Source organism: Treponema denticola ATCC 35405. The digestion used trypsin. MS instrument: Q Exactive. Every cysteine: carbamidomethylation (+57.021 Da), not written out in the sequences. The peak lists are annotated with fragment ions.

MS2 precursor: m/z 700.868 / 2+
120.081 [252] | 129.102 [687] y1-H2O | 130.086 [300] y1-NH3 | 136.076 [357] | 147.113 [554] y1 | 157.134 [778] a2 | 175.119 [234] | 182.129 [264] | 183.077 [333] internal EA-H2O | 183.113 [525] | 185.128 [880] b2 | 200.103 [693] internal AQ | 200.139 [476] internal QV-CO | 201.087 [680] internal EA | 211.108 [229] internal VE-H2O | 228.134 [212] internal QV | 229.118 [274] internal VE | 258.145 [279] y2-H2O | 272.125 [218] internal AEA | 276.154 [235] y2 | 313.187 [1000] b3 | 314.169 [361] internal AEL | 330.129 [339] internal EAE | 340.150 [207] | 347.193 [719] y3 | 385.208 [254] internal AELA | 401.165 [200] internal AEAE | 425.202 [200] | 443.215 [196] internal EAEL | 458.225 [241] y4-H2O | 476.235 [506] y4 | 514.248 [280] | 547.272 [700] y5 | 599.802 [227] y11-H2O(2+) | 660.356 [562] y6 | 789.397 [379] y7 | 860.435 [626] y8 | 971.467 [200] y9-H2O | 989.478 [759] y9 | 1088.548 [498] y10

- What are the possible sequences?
  IAQVEAELAEAEK [almost certain, 99%]

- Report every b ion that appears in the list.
  b2 and b3.

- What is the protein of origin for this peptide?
  Serine--tRNA ligase (serS, Q73KB2), residues 81 to 93.

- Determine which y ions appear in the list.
  y1, y2, y3, y4, y5, y6, y7, y8, y9 and y10.